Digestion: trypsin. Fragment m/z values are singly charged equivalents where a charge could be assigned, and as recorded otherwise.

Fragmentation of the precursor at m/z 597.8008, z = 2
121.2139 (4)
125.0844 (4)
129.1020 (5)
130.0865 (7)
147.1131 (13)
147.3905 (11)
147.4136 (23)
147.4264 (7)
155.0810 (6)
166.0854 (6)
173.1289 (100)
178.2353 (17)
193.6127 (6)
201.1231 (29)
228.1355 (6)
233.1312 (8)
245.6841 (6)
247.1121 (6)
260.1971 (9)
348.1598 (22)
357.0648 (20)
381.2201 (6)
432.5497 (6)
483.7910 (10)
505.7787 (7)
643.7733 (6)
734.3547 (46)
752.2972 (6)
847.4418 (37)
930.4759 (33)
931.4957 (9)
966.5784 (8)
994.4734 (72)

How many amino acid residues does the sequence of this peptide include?
The peptide is 10 residues long.

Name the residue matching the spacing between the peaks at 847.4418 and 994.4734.
Subtraction gives 147.0316, which matches the residue mass of methionine (M) with oxidation (147.0354).

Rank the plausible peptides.
#1 TVM(ox)ITEDELK (99%)

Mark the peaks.
m/z 129.10: y1-H2O
m/z 130.09: y1-NH3
m/z 147.11: y1
m/z 173.13: a2
m/z 201.12: b2
m/z 247.11: int. VM(ox)
m/z 260.20: y2
m/z 348.16: b3
m/z 734.35: y6
m/z 847.44: y7
m/z 930.48: y8-CH4SO
m/z 994.47: y8

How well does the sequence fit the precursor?
Theory gives m/z 597.7998; the error is then +1.7 ppm.

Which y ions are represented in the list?
y1, y2, y6, y7 and y8.

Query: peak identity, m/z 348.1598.
mz=348.1598; ion=b3; description=the first 3 residues (TVM), charge 1+

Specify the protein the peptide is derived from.
Uncharacterized protein LOC113508980 isoform X1 (LOC113508980, A0A7E5X457, Trichoplusia ni), residues 239 to 248.